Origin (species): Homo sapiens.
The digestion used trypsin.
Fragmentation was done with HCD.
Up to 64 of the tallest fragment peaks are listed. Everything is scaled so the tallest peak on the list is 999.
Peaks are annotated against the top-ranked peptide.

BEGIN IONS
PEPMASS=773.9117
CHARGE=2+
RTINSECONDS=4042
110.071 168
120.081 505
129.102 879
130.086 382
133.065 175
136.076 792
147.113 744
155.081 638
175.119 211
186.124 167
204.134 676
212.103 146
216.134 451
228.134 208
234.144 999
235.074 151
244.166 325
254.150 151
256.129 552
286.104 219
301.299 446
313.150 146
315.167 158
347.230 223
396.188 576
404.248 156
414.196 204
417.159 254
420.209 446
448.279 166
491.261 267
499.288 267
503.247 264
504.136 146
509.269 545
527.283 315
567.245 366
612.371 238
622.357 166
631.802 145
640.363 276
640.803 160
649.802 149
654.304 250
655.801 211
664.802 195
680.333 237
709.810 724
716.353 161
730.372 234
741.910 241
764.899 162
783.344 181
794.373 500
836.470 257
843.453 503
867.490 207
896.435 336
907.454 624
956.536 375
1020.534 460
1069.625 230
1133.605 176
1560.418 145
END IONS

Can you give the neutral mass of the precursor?
1545.809 Da = 2 × (m/z − 1.00728).

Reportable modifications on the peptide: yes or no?
Yes, it has oxidation on M11.

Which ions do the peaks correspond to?
y1-H2O = 129.102, y1-NH3 = 130.086, y1 = 147.113, b2 = 155.081, y2-H2O = 186.124, y2 = 204.134, a3 = 228.134, int. M[Oxidation]S = 235.074, b3 = 256.129, b4 = 313.150, y3-H2O = 315.167, b5-H2O = 396.188, b5 = 414.196, y4 = 420.209, a6 = 499.288, y5-CH4SO = 503.247, b6-H2O = 509.269, b6 = 527.283, y5 = 567.245, a7 = 612.371, b7-H2O = 622.357, b7 = 640.363, y6 = 680.333, y7-CH4SO = 730.372, p-CH4SO(2+) = 741.910, p-H2O(2+) = 764.899, y7 = 794.373, y8-CH4SO = 843.453, b9 = 867.490, y8 = 907.454, y9-CH4SO = 956.536, y9 = 1020.534, y10-CH4SO = 1069.625

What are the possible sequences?
PGTGTLIINIM[Oxidation]SEGK
Confidence in the match: 0.99

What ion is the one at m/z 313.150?
m/z 313.150 is identified as b4, representing the first 4 residues (PGTG), charge 1+.

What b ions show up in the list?
b2, b3, b4, b5, b6, b7 and b9.

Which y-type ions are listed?
y1, y2, y4, y5, y6, y7, y8 and y9.

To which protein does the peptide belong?
Neuronal cell adhesion molecule (NRCAM, Q92823), residues 99 to 113.